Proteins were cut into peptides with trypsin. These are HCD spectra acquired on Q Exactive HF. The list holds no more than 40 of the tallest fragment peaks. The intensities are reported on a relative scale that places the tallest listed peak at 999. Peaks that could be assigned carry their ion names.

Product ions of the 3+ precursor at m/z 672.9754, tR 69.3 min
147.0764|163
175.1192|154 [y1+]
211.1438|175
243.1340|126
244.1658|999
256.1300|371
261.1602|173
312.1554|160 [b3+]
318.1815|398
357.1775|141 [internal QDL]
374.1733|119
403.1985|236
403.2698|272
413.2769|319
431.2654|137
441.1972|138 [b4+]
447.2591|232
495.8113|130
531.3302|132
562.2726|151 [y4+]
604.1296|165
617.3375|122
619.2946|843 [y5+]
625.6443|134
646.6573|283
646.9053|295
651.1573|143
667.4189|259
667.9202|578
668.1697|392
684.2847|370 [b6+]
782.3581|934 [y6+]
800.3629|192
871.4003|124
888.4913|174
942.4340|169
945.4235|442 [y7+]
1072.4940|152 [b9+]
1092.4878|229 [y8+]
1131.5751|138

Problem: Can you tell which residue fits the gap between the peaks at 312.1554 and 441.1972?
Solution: That is a gap of 129.0418, so it matches glutamate (E) (residue mass 129.0426).

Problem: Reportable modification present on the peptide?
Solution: Yes, the peptide bears cyclisation to pyroglutamate on the N-terminus.

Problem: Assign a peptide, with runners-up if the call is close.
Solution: (-17.03)-QSLEQDLQFYYGSNWR
Est. probability: 99%